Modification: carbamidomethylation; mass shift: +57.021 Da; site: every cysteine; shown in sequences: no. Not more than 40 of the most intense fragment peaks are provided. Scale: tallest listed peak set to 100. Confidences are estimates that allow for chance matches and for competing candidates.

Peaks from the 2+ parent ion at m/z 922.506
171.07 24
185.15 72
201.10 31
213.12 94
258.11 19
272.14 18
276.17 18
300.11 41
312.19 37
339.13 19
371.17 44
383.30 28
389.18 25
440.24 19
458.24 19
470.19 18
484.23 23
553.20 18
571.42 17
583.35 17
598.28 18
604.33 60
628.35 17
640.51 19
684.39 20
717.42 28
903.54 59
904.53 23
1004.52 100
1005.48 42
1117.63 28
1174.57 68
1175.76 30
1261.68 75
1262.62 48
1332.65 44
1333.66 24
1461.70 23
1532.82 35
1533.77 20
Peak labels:
ion	m/z
a2	185.15
b2	213.12
y2-H2O	258.11
y2	276.17
b3	312.19
b4	383.30
y3	389.18
a5	484.23
b6	583.35
y5	604.33
y6	717.42
y8	903.54
y8+i	904.53
y9	1004.52
y9+i	1005.48
y10	1117.63
y11	1174.57
y11+i	1175.76
y12	1261.68
y12+i	1262.62
y13	1332.65
y13+i	1333.66
y14	1461.70
y15	1532.82
y15+i	1533.77
Suggested sequence: VIVAEASGLTGEISQLEK
Confidence: firm
Next best: nothing close
Elemental formula: C80H138N20O29 | Theoretical neutral mass: 1842.9939 Da | Protein: Signal recognition particle receptor subunit beta (A0A3Q7FPD8) | Residues: 256-273 | Stretches of unproven order: V1-I2, G11-E12, S14-Q15, E17-K18

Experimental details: Material from Solanum lycopersicum was analysed. Sample conditions: strain: Micro-Tom; material: fruit plastoglobules. Enzyme: trypsin. Data were collected on Orbitrap Exploris 480. Fragment m/z values are accurate only to about 0.5.